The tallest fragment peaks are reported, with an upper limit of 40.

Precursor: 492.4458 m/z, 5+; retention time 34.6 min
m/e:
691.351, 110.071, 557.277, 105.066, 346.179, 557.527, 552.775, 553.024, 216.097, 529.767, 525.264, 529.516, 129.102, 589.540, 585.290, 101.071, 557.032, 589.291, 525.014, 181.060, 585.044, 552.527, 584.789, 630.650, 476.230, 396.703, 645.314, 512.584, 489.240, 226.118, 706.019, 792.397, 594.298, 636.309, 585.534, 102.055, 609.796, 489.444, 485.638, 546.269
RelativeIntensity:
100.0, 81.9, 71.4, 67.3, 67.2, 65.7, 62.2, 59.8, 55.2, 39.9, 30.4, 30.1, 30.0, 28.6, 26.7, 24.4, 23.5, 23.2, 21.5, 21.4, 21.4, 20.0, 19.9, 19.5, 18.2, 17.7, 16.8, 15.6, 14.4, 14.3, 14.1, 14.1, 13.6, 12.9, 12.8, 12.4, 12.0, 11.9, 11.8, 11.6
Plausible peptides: {"SQQPQHVQVHASTTHTPQQYR": "90%"}
Molecular formula: C104H160N36O34
Theoretical neutral mass: 2457.1898 Da
Bond coverage: 8 of 20
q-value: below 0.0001
Residues whose order the peaks leave open: S1-Q2, Q3-Q5, H6-V9, S12-H15, Q18-R21
Interpreted peaks: 101.071 -> immonium Q, 110.071 -> immonium H, 216.097 -> b2, 226.118 -> int QP, 346.179 -> y5²⁺, 396.703 -> y6²⁺, 476.230 -> y12³⁺, 557.277 -> y9-H2O²⁺, 585.290 -> b10²⁺, 594.298 -> y4, 609.796 -> y10²⁺, 630.650 -> y16³⁺, 636.309 -> y11-H2O²⁺, 645.314 -> y11²⁺, 691.351 -> y5, 792.397 -> y6

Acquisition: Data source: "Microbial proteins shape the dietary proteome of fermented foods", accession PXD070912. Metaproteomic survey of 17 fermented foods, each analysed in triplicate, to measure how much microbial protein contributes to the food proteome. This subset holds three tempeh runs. Sample conditions: material: tempeh; extract: SDS lysate, S-Trap tryptic peptides. The digesting enzyme was trypsin. For these measurements the instrument was Orbitrap Exploris 480 and fragmentation was done by HCD.